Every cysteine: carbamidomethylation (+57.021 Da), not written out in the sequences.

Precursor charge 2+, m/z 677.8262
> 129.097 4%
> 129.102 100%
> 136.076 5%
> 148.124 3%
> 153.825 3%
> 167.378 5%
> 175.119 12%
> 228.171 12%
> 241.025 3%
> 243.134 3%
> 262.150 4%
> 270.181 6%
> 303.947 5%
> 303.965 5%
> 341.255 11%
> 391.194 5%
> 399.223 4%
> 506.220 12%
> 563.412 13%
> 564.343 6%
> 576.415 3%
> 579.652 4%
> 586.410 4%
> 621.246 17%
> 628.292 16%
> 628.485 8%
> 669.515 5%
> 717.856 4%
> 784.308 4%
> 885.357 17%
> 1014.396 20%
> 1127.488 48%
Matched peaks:
* 175.12 = y1 +R
* 262.15 = y2 +S
* 391.19 = y3 +E
* 506.22 = y4 +D
* 621.25 = y5 +N[Deamidated]
* 784.31 = y6 +Y
* 885.36 = y7 +T
* 1014.40 = y8 +E
* 1127.49 = y9 +L
* 628.29 = y10^2 +K
* 228.17 = b2 +VK
* 341.26 = b3 +L
* 243.13 = LE internal
* 136.08 = immonium Y
Best hit: VKLETYN[Deamidated]DESR - 99%
Elemental formula: C57H91N15O23; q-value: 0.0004; Residues the ladder does not order: none

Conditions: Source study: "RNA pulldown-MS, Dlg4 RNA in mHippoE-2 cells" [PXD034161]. Sample: Mus musculus. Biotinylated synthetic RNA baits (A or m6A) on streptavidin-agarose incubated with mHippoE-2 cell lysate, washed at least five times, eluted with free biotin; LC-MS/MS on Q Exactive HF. The sample: strain: mHippoE-2; material: hippocampal cell line lysate; extract: RNA pulldown, streptavidin-agarose, biotin elution. Digestion enzyme: trypsin. Mass spectrometer used: Q Exactive HF.